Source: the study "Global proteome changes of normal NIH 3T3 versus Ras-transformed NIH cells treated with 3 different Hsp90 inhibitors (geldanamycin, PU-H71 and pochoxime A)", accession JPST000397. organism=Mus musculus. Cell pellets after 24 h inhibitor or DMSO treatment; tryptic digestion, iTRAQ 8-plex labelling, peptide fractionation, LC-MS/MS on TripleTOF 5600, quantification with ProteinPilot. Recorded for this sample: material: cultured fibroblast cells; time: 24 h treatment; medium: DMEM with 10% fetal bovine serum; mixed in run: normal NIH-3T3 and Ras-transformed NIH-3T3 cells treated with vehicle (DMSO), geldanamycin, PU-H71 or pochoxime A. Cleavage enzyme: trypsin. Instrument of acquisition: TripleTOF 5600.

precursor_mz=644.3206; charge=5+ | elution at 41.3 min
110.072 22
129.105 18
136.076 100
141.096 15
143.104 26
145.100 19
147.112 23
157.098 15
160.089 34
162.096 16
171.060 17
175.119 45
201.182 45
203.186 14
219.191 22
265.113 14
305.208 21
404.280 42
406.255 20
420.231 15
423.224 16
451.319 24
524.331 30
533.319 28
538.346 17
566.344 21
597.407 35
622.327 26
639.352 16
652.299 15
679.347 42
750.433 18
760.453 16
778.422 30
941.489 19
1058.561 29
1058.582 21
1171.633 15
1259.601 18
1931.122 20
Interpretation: [+304.2054]-TTDGVYEGVAIGGDRYPGSTFMDHVLR
Estimated probability: 0.90
PTMs: an iTRAQ 8-plex tag on the N-terminus | Chemical formula: C134[13C]7H217N38[15N]O45S | Calculated monoisotopic mass: 3216.5817 Da | Error: -4.7 ppm | Matched intensity: 39% | Bonds covered: 9 of 26 | Organism: Mus musculus | Measured neutral mass: 3216.567 Da | Order taken from the database: T2-D3, E7-Y16, P17-M22, H24-L26
Matched peaks: 136.076 [immonium Y], 175.119 [y1], 679.347 [b4], 524.331 [y4], 778.422 [b5], 622.327 [b3], 110.072 [immonium H], 305.208 [whole tag], 406.255 [b1], 941.489 [b6], 1259.601 [y11], 639.352 [y5]